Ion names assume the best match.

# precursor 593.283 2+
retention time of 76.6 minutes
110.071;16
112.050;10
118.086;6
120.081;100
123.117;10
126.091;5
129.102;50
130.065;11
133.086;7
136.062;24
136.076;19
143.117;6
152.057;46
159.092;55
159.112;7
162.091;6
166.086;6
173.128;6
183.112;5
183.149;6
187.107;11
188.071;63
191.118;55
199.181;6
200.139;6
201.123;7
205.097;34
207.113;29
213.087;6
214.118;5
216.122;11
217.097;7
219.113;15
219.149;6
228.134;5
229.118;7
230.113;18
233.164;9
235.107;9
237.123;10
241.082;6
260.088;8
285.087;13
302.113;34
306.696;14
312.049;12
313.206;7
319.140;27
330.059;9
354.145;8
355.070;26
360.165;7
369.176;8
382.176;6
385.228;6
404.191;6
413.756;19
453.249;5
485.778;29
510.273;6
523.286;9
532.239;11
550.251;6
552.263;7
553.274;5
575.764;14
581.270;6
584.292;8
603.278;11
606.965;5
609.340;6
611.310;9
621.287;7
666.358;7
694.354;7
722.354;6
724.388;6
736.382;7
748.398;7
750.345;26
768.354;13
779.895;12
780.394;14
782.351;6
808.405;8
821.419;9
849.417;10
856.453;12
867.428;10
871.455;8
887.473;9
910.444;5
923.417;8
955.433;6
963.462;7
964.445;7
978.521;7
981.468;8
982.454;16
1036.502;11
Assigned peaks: 205.097: y1 | 319.140: y2 | 550.251: b4 | 621.287: b5 | 768.354: b6 | 867.428: b7 | 981.468: b8 | 302.113: y2-NH3 | 782.351: y6-NH3 | 910.444: y7-NH3 | 241.082: b2-H2O | 369.176: b3-H2O | 532.239: b4-H2O | 603.278: b5-H2O | 750.345: b6-H2O | 849.417: b7-H2O | 963.462: b8-H2O | 964.445: b8-NH3 | 382.176: int YAF | 510.273: int KYAF | 120.081: immonium F | 136.076: immonium Y | 159.092: immonium W
Top candidate: EEKYAFVNW
Est. probability: 0.99
Modifications: none | Matched intensity: 32% | Bonds covered: 5 of 8 | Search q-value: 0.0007 | Observed mass: 1184.551 Da

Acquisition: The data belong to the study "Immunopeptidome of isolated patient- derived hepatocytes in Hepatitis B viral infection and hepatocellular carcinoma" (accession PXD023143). Taxon: Homo sapiens. HLA-I immunoprecipitation from isolated hepatocytes; peptides eluted with 0.15% TFA, 10 kDa filtered, C18/HLB desalted; nanoLC (50 cm C18, 2 h gradient) on Orbitrap Fusion Lumos, positive mode, DDA with HCD fragmentation. The sample: extract: HLA-I bound peptides (immunoprecipitation). No protease was added before measurement. How were the spectra acquired? On Orbitrap Fusion Lumos, using HCD.